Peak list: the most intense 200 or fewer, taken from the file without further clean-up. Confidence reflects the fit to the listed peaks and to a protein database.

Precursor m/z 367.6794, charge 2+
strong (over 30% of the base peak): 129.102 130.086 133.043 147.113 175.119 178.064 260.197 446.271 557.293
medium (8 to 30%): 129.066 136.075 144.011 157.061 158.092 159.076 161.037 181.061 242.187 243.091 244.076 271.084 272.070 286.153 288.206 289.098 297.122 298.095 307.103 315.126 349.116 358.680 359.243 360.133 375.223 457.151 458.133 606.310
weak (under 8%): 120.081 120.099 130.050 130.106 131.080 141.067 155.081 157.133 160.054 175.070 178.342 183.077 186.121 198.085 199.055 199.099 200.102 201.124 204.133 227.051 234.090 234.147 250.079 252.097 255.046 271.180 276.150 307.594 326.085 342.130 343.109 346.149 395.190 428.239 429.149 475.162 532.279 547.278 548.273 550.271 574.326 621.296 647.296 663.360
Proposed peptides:
- C[Carbamidomethyl]AGADLK, 95%
Mods: carbamidomethylation on C1
Bond coverage: 5 of 6
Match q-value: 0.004
Neutral mass: 733.344 Da
Cleavage: one end was not made by the enzyme
Residues whose order the peaks leave open: A2-G3
Labelled peaks:
* 129.102 = y1-18
* 130.086 = y1-17
* 130.106 = y1-18 iso1
* 133.043 = a1
* 147.113 = y1
* 200.102 = AGA internal
* 242.187 = y2-18
* 260.197 = y2
* 271.084 = b3-18
* 289.098 = b3
* 342.130 = b4-18
* 358.680 = p-18^2
* 360.133 = b4
* 375.223 = y3
* 457.151 = b5-18
* 475.162 = b5
* 557.293 = y6-17
* 574.326 = y6

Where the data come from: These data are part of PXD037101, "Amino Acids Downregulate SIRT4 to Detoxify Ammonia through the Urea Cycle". The sample comes from Mus musculus. Sample conditions: material: liver; extract: carbamyl-lysine peptide immunoenrichment. Proteins were digested with trypsin. Instrument: Orbitrap Fusion Lumos (fragmentation by HCD).